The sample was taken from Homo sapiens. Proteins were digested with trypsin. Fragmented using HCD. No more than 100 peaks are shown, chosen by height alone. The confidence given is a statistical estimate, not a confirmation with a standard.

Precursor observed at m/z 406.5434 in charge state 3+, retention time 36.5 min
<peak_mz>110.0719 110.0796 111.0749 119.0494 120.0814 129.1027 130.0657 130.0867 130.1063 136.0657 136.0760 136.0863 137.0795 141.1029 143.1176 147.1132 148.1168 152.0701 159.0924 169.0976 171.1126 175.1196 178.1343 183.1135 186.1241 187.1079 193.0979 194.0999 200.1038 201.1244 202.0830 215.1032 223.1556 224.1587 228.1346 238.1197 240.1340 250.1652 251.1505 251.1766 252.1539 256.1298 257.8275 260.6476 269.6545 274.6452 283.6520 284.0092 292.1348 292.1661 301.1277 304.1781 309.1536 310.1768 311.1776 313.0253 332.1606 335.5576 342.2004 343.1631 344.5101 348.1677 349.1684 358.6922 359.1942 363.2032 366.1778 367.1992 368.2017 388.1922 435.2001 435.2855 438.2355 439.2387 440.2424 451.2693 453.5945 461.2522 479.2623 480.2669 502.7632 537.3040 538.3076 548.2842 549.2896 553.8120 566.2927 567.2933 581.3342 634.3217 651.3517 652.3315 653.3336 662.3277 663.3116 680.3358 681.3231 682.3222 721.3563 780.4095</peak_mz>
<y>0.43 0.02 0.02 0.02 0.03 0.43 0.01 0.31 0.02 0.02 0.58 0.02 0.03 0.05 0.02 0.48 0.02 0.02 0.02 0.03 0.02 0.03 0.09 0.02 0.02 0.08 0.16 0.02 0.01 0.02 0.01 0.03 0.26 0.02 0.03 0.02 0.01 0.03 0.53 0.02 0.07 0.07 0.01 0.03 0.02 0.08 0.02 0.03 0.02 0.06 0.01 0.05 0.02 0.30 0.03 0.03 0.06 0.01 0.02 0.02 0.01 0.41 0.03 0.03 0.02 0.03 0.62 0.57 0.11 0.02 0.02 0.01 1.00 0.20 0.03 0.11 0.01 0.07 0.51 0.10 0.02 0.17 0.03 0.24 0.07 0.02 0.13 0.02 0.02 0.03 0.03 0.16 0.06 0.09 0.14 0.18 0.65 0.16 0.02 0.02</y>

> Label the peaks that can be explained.
mz,ion
438.24,y(4)
681.32,b(6)
366.18,b(3)
136.08,Imm-Y
367.20,y(3)
251.15,b(2)
479.26,b(4)
147.11,y(1)
110.07,Imm-H
129.10,y(1)-H2O
348.17,b(3)-H2O
130.09,y(1)-NH3
310.18,y(2)
223.16,a(2)
548.28,b(5)-H2O
439.24,y(4) M+1
537.30,y(5)
652.33,y(6)
682.32,b(6) M+1
663.31,b(6)-H2O
566.29,b(5)
368.20,y(3) M+1
451.27,a(4)
480.27,b(4) M+1
187.11,int N(+0.98)V-CO
274.65,b(5)-H2O 2+
549.29,b(5)-H2O M+1
461.25,b(4)-H2O
252.15,b(2) M+1
653.33,y(6) M+1
292.17,y(2)-H2O
332.16,b(6)-H2O 2+
349.17,b(3)-H2O M+1
538.31,y(5) M+1
311.18,y(2) M+1
228.13,int VAG
137.08,Imm-Y M+1
215.10,int N(+0.98)V
440.24,y(4) M+2
148.12,y(1) M+1
201.12,int LS
721.36,y(7)-H2O
111.07,Imm-H M+1
130.11,y(1)-H2O M+1
283.65,b(5) 2+
171.11,int VA
343.16,int N(+0.98)VAG
183.11,int LS-H2O
567.29,b(5) M+1
342.20,int LDL
224.16,a(2) M+1
143.12,int VA-CO
240.13,b(4) 2+

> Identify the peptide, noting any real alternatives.
HLDLSN(+0.98)VAGYK (secure)

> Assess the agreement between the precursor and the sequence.
The error is -0.4 ppm, given a calculated m/z of 406.5435.

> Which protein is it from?
Protein kinase C and casein kinase substrate in neurons protein 2 (PACSIN2, Q9UNF0), residues 254 to 264.

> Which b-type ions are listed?
b2, b3, b4, b5 and b6.